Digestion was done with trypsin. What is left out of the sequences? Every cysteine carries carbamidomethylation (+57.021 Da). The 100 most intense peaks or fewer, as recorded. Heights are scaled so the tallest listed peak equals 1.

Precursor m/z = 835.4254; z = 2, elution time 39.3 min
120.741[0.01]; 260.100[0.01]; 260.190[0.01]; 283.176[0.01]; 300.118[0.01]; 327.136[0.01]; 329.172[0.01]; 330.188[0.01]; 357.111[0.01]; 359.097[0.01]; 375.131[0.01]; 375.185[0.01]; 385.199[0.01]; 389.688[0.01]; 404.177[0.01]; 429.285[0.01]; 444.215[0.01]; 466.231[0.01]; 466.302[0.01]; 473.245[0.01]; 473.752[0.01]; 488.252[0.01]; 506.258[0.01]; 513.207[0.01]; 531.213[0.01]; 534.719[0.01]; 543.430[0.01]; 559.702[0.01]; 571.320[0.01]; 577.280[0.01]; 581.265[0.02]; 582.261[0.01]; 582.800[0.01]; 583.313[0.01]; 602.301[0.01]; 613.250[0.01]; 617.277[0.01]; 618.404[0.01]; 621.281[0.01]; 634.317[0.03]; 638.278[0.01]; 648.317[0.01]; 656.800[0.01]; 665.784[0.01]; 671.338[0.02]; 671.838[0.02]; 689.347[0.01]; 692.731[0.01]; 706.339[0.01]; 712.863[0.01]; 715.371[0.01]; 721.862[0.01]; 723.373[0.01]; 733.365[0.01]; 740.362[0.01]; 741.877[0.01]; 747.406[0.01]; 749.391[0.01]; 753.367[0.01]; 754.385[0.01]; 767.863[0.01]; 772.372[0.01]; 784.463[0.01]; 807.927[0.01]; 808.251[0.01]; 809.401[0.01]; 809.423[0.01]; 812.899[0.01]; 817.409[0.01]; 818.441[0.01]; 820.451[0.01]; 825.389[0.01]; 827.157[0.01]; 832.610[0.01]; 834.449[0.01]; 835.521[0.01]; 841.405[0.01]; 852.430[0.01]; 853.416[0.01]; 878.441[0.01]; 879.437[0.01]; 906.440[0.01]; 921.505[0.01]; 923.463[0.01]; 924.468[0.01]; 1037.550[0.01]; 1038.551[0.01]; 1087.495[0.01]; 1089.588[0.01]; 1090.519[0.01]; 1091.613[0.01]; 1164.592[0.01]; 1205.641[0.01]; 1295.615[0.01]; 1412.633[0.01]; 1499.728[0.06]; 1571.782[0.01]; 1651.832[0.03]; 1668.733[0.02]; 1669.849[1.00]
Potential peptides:
1) VAGTHDGITAIQMDIK	fairly confident, 90%
Elemental formula: C71H120N20O24S; Precursor error: -8.5 ppm; Bond coverage: 12 of 15
Annotated peaks:
y(2): 260.19
b(4): 329.17
b(5): 466.23
y(4)-H2O: 488.25
y(4): 506.26
b(6): 581.27
b(12)++: 582.80
y(5): 634.32
b(7): 638.28
b(13)++: 648.32
y(12)++: 671.34
y(12)++ isotope: 671.84
y(13)-H2O++: 712.86
y(13)++: 721.86
b(8)-H2O: 733.37
y(6): 747.41
b(15)-H2O++: 753.37
y(7): 818.44
b(10): 923.46
b(10) isotope: 924.47
y(10): 1089.59
b(12): 1164.59
b(13): 1295.62
y(14): 1499.73
p: 1669.85